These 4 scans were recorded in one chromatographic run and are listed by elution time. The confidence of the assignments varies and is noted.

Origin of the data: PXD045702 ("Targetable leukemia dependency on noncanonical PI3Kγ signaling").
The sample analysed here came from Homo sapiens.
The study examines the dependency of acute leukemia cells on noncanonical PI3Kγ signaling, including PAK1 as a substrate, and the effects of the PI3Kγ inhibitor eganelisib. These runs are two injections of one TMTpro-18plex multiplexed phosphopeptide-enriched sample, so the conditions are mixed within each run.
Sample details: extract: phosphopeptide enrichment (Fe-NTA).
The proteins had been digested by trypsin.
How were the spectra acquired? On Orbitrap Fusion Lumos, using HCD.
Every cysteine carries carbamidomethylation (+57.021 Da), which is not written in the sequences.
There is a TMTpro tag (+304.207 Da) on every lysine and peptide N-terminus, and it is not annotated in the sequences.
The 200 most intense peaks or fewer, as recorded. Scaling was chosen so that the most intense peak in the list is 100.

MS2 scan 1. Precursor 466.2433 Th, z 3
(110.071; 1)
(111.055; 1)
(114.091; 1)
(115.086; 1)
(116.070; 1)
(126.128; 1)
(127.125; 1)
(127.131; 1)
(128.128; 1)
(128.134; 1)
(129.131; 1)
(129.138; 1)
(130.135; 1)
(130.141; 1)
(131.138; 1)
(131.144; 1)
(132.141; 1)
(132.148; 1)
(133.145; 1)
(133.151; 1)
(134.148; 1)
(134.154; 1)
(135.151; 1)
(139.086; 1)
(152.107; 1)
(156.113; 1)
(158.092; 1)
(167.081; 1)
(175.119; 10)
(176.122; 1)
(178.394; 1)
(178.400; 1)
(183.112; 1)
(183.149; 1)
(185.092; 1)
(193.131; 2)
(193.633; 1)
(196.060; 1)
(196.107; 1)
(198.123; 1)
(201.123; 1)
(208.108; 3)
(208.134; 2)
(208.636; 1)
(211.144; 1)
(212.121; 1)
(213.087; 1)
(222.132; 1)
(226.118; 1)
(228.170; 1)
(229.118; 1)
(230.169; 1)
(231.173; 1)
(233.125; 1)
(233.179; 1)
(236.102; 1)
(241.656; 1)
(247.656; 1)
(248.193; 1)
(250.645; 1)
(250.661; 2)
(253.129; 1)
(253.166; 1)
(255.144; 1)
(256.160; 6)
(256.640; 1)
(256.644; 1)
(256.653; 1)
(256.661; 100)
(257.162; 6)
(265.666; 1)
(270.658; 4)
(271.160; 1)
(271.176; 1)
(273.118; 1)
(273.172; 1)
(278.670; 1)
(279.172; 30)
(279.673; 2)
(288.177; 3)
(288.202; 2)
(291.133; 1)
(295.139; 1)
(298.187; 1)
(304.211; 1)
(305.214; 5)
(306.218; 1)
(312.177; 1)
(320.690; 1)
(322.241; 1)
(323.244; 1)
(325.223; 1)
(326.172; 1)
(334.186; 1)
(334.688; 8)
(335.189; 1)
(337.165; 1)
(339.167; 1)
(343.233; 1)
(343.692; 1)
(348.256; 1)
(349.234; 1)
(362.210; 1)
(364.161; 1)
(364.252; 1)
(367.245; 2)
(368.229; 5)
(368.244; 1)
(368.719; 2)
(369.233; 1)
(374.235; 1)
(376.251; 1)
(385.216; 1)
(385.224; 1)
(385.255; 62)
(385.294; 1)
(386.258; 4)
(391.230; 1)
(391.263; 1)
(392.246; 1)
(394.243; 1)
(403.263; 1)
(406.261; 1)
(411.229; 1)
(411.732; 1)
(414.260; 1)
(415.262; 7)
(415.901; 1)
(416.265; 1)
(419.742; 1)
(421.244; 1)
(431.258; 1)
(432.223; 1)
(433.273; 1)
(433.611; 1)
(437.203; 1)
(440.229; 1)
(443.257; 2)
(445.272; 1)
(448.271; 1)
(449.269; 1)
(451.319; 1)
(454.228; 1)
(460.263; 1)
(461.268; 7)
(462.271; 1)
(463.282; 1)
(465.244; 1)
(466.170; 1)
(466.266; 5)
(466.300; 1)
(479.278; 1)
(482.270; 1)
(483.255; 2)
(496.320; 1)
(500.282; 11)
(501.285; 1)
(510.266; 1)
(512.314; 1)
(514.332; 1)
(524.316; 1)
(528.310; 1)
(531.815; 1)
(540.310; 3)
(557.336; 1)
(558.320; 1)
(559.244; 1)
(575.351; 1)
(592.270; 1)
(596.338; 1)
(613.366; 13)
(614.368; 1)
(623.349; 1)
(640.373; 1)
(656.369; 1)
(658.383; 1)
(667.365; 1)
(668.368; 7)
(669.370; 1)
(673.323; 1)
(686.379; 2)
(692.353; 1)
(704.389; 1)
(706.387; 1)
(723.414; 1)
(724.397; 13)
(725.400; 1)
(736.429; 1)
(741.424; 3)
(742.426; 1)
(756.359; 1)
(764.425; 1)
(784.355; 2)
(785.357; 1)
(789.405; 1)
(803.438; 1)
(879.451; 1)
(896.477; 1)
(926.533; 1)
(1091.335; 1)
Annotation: y3 = 385.26, y5 = 613.37, y6-NH3 = 724.40, y4 = 500.28, y1 = 175.12, b2-H3PO4 = 461.27, tag ion = 305.21, y3-NH3 = 368.23, y3 M+1 = 386.26, y6 = 741.42, y3++ = 193.13, y3-H2O = 367.25, b4-H3PO4 = 686.38, y2 = 288.20, y4-NH3 = 483.26, b4 = 784.36, y5 M+1 = 614.37, internal-PL-CO = 183.15, y6-NH3 M+1 = 725.40, internal-PL = 211.14, y2-NH3 = 271.18, reporter = 130.14, internal-PQ = 226.12, reporter = 129.14, reporter = 128.13, reporter = 130.14, y4 M+1 = 501.29, reporter = 133.15, reporter = 131.14, reporter = 135.15, reporter = 128.13, reporter = 132.14, reporter = 134.15, b1 = 392.25, reporter = 129.13, reporter = 127.13, reporter = 127.13, reporter = 134.15, reporter = 131.14, reporter = 133.15, internal-LD = 229.12, reporter = 132.15, b3-H3PO4 = 558.32, reporter = 126.13, internal-LD-CO = 201.12, y1-NH3 = 158.09, y7-NH3++ = 411.23, y4-H2O = 482.27, b2 = 559.24, y7++ = 419.74, a4 = 756.36, y6-H2O = 723.41, y6 M+1 = 742.43, internal-LDP = 326.17, internal-DP = 213.09, b2-H3PO4 M+1 = 462.27, y3++ M+1 = 193.63, a1 = 364.25, y4++ = 250.65, tag ion M+1 = 306.22, internal-PQ-CO = 198.12, y5-NH3 = 596.34, y1 M+1 = 176.12, internal-DP-CO = 185.09, y6-H2O++ = 362.21, y3-NH3 M+1 = 369.23, internal-PQLD = 454.23, y3-H2O M+1 = 368.24, b4 M+1 = 785.36, y7-NH3++ M+1 = 411.73
Sequence: SS[Phospho]PQLDPLR
Certainty: moderate
Next best: S[Phospho]SPQLDPLR (very weak)
These differ only in where the modification sits.

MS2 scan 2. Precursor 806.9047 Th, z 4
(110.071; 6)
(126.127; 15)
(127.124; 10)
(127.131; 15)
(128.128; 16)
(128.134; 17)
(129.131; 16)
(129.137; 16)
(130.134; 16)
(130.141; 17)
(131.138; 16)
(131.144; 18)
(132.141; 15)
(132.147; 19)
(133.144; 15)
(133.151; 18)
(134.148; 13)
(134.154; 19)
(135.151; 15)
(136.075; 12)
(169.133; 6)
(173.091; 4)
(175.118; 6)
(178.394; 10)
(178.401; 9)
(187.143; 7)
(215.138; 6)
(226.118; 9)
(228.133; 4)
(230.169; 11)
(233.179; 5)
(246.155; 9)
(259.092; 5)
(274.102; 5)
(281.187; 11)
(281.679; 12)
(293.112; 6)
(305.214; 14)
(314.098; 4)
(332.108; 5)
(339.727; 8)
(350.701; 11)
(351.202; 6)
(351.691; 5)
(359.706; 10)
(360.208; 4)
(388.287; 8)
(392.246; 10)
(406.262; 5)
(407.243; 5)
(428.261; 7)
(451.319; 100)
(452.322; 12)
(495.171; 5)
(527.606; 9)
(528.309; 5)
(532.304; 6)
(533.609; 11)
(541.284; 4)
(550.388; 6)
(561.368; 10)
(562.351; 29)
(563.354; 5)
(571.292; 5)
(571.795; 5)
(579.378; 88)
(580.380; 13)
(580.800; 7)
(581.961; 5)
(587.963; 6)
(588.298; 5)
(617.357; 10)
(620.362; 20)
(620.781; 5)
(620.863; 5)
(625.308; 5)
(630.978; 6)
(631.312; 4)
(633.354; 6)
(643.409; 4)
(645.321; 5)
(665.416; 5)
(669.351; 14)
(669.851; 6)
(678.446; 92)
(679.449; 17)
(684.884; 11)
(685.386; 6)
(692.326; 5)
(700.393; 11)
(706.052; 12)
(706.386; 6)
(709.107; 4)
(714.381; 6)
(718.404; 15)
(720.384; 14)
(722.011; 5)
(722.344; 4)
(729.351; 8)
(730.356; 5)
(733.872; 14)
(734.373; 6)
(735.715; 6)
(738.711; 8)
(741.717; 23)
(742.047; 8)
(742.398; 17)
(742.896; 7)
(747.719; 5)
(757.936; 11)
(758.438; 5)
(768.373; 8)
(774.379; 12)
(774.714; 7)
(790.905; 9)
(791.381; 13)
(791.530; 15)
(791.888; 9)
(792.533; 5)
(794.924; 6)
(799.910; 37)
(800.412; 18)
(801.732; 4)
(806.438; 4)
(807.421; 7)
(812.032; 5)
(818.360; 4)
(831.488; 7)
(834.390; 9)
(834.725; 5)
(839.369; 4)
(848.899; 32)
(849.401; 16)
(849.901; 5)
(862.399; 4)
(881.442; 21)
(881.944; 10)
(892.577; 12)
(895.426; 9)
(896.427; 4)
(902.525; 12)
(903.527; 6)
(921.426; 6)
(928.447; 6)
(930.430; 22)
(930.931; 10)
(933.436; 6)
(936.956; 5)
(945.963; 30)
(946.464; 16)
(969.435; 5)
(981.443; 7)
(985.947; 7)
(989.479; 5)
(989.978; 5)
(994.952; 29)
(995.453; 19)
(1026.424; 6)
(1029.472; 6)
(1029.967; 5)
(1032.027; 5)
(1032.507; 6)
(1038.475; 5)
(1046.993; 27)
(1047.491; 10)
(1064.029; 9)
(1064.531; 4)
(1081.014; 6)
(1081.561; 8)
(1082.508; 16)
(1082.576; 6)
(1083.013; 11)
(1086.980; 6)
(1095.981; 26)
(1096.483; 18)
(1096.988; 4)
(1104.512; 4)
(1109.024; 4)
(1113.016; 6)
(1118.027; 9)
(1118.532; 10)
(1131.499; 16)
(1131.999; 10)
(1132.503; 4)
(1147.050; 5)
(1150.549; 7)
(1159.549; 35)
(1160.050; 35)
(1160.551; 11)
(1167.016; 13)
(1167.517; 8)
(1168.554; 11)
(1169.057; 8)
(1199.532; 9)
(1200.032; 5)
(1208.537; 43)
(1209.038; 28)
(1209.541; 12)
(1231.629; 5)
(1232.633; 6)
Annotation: y1 = 451.32, y3 = 678.45, y2 = 579.38, b17-H2O++ = 1208.54, b10-H3PO4++ = 799.91, b10++ = 848.90, b12-H3PO4++ = 945.96, y2-NH3 = 562.35, b12++ = 994.95, b17-H2O++ M+1 = 1209.04, b14-H3PO4++ = 1046.99, b14++ = 1095.98, b11++ = 930.43, b11-H3PO4++ = 881.44, b7-H3PO4++ = 620.36, reporter = 132.15, reporter = 134.15, b12++ M+1 = 995.45, reporter = 131.14, b14++ M+1 = 1096.48, reporter = 133.15, b10-H3PO4++ M+1 = 800.41, b9-H3PO4++ = 742.40, reporter = 130.14, reporter = 128.13, y3 M+1 = 679.45, reporter = 129.13, reporter = 130.13, b15++ = 1131.50, reporter = 128.13, reporter = 129.14, b15-H3PO4++ = 1082.51, b10++ M+1 = 849.40, b12-H3PO4++ M+1 = 946.46, reporter = 131.14, reporter = 132.14, reporter = 133.14, y4 = 791.53, reporter = 127.13, reporter = 126.13, reporter = 135.15, b7++ = 669.35, b8++ = 733.87, tag ion = 305.21, b5-H3PO4 = 720.38, b16++ = 1167.02, y2 M+1 = 580.38, b9++ = 791.38, reporter = 134.15, immonium Y = 136.08, b17-H2O++ M+2 = 1209.54, y5 = 892.58, y1 M+1 = 452.32, y2-NH3++ = 281.68, b15-H3PO4++ M+1 = 1083.01, b8-H3PO4++ = 684.88, b17-H3PO4++ = 1168.55, b14-H3PO4++ M+1 = 1047.49, b11++ M+1 = 930.93, y2-H2O = 561.37, b11-H3PO4++ M+1 = 881.94, b15++ M+1 = 1132.00, reporter = 127.12, b16-H3PO4++ M+1 = 1118.53, b16-H3PO4++ = 1118.03, b9++ M+1 = 791.89, b17-H3PO4++ M+1 = 1169.06, b16++ M+1 = 1167.52, y3++ = 339.73, internal-TI-CO = 187.14, b9-H3PO4++ M+1 = 742.90, b12-H2O++ = 985.95, b7++ M+1 = 669.85, b8-H3PO4++ M+1 = 685.39, internal-TI = 215.14, internal-YE = 293.11, b4-H3PO4 = 633.35, b8++ M+1 = 734.37, b11-H2O++ = 921.43, b14-H2O++ = 1086.98, b3-H3PO4 = 532.30, b13-H2O++ = 1029.47, b7-H3PO4++ M+1 = 620.86, b13++ = 1038.48, y2-NH3 M+1 = 563.35, y4 M+1 = 792.53, b1 = 406.26, internal-SDA = 274.10, b13-H3PO4++ M+1 = 989.98, b13-H3PO4++ = 989.48, b13-H2O++ M+1 = 1029.97, internal-ESD = 332.11, internal-DYES = 495.17, b10++ M+2 = 849.90, internal-VQ = 228.13, b5 = 818.36, b15++ M+2 = 1132.50, internal-AT = 173.09, b14++ M+2 = 1096.99, internal-ESD-H2O = 314.10
Sequence: TGS[Phospho]TSSKEDDYESDAATIVQK
Certainty: moderate
Next best: TGSTS[Phospho]SKEDDYESDAATIVQK (very weak); TGST[Phospho]SSKEDDYESDAATIVQK (very weak); TGSTSS[Phospho]KEDDYESDAATIVQK (very weak)
These differ only in where the modification sits.

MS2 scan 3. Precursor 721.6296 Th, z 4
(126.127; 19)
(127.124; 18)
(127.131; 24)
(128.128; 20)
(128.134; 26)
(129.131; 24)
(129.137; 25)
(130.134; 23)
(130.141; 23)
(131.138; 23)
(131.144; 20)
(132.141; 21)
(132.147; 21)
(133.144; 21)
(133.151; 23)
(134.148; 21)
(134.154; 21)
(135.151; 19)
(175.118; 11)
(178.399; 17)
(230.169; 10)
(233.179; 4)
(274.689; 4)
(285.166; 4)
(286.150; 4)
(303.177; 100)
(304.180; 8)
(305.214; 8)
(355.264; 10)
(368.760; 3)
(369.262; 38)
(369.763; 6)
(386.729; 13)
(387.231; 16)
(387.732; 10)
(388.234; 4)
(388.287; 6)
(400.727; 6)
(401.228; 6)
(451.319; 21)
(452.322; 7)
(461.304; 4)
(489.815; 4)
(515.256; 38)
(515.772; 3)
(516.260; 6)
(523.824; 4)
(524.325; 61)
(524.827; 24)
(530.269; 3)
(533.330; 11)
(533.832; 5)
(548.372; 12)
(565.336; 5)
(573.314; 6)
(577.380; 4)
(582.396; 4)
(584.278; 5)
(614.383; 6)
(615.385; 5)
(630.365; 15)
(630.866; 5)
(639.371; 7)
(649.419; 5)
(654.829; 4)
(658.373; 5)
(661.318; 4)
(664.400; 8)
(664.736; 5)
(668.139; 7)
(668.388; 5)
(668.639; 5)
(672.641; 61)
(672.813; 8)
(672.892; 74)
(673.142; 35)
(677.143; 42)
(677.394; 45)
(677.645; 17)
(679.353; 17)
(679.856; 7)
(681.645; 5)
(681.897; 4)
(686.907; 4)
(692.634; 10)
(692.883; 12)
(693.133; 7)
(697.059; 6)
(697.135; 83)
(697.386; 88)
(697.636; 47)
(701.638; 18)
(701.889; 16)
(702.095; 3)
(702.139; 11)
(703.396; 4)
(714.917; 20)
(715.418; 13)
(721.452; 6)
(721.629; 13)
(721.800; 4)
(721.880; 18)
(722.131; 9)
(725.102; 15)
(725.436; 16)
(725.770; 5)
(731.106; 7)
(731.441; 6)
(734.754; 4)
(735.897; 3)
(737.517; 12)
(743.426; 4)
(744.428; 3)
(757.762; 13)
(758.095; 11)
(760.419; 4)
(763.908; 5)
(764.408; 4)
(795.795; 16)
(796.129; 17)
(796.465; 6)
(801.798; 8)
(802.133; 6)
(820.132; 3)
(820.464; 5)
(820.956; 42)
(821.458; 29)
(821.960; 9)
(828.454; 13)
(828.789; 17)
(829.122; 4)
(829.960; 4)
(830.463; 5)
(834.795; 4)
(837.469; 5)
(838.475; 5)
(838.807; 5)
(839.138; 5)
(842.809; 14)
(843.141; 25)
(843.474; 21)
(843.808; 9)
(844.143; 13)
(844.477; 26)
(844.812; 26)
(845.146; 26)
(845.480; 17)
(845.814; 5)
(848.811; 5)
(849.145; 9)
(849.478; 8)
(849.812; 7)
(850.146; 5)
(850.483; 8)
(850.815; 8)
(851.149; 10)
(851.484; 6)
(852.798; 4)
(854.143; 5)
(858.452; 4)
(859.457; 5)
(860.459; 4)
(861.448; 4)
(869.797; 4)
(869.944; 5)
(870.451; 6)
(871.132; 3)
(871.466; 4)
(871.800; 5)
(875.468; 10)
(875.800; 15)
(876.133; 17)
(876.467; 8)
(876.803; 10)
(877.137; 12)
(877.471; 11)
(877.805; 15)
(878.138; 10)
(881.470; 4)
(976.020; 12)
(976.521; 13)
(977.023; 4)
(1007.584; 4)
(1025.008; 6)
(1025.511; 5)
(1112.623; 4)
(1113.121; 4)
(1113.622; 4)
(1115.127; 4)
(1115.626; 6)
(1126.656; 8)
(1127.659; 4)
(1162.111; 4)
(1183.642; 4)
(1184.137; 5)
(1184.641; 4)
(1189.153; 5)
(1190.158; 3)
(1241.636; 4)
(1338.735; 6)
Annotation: y2 = 303.18, p-H3PO4++++ M+1 = 697.39, p-H3PO4++++ = 697.14, b5-H3PO4++ = 524.33, p-H3PO4++++ M+2 = 697.64, y11-H3PO4++ = 820.96, y4 = 515.26, b1++ = 369.26, y11-H3PO4++ M+1 = 821.46, reporter = 128.13, reporter = 129.14, b5-H3PO4++ M+1 = 524.83, reporter = 129.13, reporter = 127.13, reporter = 133.15, reporter = 131.14, reporter = 130.13, reporter = 130.14, reporter = 132.14, reporter = 133.14, reporter = 134.15, reporter = 134.15, reporter = 132.15, reporter = 128.13, reporter = 131.14, y9-H3PO4++ = 714.92, reporter = 126.13, reporter = 135.15, reporter = 127.12, p++++ M+1 = 721.88, b7++ = 679.35, b7-H3PO4++ = 630.37, y9-H3PO4++ M+1 = 715.42, p++++ = 721.63, b1 = 737.52, y1 = 175.12, y11-H3PO4++ M+2 = 821.96, p++++ M+2 = 722.13, y2 M+1 = 304.18, tag ion = 305.21, b7++ M+1 = 679.86, y4 M+1 = 516.26, y11++ M+1 = 870.45, y15-H3PO4++ = 1025.01, b5++ = 573.31, b1++ M+1 = 369.76, b10+++ = 697.06, y9++ = 763.91, y5-H3PO4 = 584.28, y15-H3PO4++ M+1 = 1025.51, y8-H3PO4++ = 658.37, b7-H3PO4++ M+1 = 630.87, y11++ = 869.94, y7-H3PO4++ = 565.34, y2-NH3 = 286.15, b11+++ = 734.75, b8-H3PO4++ = 686.91, y2-H2O = 285.17, b3++ = 461.30, y9++ M+1 = 764.41, b4++ = 489.82, b8++ = 735.90
Sequence: KPSGS[Phospho]PDLWKLS[Phospho]PDQR
Certainty: very strong
Next best: nothing close
PTMs: phosphorylation on S5 and phosphorylation on S12
Matched intensity: 47%
Backbone bonds with an ion: 11 of 15
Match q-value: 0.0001

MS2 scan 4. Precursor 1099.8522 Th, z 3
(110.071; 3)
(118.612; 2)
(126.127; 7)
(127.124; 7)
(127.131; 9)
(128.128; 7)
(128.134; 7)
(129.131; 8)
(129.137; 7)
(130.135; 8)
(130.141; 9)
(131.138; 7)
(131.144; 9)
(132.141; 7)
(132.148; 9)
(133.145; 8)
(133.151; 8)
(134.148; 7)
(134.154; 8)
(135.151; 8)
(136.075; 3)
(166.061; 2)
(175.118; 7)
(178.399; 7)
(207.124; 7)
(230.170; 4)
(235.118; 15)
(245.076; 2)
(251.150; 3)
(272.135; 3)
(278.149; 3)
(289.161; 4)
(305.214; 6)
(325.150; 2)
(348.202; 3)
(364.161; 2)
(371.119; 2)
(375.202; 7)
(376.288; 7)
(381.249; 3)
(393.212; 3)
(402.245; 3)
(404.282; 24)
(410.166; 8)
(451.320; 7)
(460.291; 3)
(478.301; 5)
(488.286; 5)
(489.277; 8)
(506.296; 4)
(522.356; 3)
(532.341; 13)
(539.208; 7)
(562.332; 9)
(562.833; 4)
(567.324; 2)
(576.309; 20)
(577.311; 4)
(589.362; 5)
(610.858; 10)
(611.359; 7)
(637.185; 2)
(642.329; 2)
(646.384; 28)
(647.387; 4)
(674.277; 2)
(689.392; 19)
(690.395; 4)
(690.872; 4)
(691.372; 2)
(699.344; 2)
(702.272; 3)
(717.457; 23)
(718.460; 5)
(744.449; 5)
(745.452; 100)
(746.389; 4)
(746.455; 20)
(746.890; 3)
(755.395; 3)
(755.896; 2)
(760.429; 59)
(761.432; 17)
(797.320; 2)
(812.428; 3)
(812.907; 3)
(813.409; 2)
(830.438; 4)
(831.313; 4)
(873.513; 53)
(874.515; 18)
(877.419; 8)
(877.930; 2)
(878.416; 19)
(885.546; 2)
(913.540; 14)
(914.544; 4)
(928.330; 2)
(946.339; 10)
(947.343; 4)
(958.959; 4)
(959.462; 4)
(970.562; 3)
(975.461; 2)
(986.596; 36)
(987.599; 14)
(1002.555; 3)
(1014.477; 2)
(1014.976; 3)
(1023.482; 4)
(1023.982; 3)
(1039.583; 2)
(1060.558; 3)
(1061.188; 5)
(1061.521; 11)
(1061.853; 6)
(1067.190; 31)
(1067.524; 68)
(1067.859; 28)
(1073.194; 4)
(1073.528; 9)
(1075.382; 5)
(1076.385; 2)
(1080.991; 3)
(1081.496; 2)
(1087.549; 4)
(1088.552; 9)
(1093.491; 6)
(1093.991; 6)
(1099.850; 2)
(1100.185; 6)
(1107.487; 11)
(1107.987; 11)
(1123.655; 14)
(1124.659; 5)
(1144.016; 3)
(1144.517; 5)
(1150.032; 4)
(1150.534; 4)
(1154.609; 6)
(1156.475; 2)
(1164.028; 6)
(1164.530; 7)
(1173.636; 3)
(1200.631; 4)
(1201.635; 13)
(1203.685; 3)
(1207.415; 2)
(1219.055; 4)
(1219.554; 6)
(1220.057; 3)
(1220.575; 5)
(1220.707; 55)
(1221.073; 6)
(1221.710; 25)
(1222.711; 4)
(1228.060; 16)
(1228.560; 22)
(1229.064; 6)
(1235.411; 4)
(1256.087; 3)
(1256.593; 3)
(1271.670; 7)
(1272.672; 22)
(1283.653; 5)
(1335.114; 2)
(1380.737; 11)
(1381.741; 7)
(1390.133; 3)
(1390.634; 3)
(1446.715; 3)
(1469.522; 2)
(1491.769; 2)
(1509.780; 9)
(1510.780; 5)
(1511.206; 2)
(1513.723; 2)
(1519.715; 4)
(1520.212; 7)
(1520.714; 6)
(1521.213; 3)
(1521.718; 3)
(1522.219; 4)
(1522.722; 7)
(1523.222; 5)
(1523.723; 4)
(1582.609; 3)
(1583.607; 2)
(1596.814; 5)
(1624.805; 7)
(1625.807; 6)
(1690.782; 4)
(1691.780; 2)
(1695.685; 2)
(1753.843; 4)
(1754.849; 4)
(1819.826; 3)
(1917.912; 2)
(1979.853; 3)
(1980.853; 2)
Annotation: b5 = 745.45, p-H3PO4+++ M+1 = 1067.52, y7 = 760.43, y11 = 1220.71, y8 = 873.51, y9 = 986.60, p-H3PO4+++ = 1067.19, p-H3PO4+++ M+2 = 1067.86, b4 = 646.38, y11 M+1 = 1221.71, b1 = 404.28, a5 = 717.46, y22-H3PO4++ M+1 = 1228.56, b5 M+1 = 746.46, y5 = 576.31, y6 = 689.39, y8 M+1 = 874.52, y7 M+1 = 761.43, y22-H3PO4++ = 1228.06, internal-PH = 235.12, b7 = 913.54, y10 = 1123.66, y9 M+1 = 987.60, b2 = 532.34, y12 = 1380.74, b18-H3PO4++ M+1 = 1107.99, b18-H3PO4++ = 1107.49, y11++ = 610.86, y13 = 1509.78, reporter = 132.15, reporter = 131.14, reporter = 130.14, reporter = 127.13, y10++ = 562.33, reporter = 130.14, reporter = 133.15, reporter = 133.15, reporter = 134.15, y4 = 489.28, reporter = 129.13, reporter = 135.15, reporter = 132.14, reporter = 128.13, reporter = 126.13, y14 = 1624.81, reporter = 131.14, y1 = 175.12, y12 M+1 = 1381.74, a1 = 376.29, reporter = 134.15, reporter = 129.14, b19-H3PO4++ M+1 = 1164.53, y11++ M+1 = 611.36, reporter = 128.13, internal-PH-CO = 207.12, reporter = 127.12, b19-H3PO4++ = 1164.03, b20-H3PO4++ M+1 = 1221.07, p+++ M+1 = 1100.19, y22-H3PO4++ M+2 = 1229.06, b10-H3PO4 = 1154.61, tag ion = 305.21, y14 M+1 = 1625.81, y10 M+1 = 1124.66, b11-H3PO4 = 1283.65, a5 M+1 = 718.46, y13 M+1 = 1510.78, b3 = 589.36, y20-H3PO4++ M+1 = 1144.52, b20-H3PO4++ = 1220.58, b14-H3PO4 = 1690.78, y15 = 1753.84, y15 M+1 = 1754.85, y16++ M+1 = 959.46, y11 M+2 = 1222.71, y10++ M+1 = 562.83, y17++ = 1023.48, y13-H2O++ = 746.39, y2 = 289.16, b4 M+1 = 647.39, y6 M+1 = 690.40, y16++ = 958.96, y12++ = 690.87, y5 M+1 = 577.31, b7 M+1 = 914.54, b8 = 970.56, y13++ = 755.40, internal-PHL = 348.20, immonium H = 110.07, y17++ M+1 = 1023.98, y13-H2O++ M+1 = 746.89, y3 = 402.25, b15-H3PO4 = 1819.83, b21-H3PO4++ M+1 = 1256.59, b12-H3PO4 = 1446.72, y18++ = 1080.99, b16-H3PO4 = 1979.85, y20-H3PO4++ = 1144.02, y2-NH3 = 272.14, b21-H3PO4++ = 1256.09, y11-NH3 = 1203.69, immonium Y = 136.08, y14++ = 812.91, internal-HL = 251.15, y17-H2O++ M+1 = 1014.98, internal-DE = 245.08, p+++ = 1099.85, b9-H3PO4 = 1039.58, y13++ M+1 = 755.90, b18++ = 1156.48, b16-H3PO4 M+1 = 1980.85, y17-H2O++ = 1014.48, y13-H2O = 1491.77, b14-H3PO4 M+1 = 1691.78, a7 = 885.55, y12++ M+1 = 691.37, y14++ M+1 = 813.41, y18++ M+1 = 1081.50, internal-PAGS[Phospho]DE = 637.19
Sequence: VQGGVPAGS[Phospho]DEYEDECPHLIALSSLNR
Certainty: very strong
Next best: nothing close
PTMs: phosphorylation on S9
Matched intensity: 76%
Backbone bonds with an ion: 25 of 26
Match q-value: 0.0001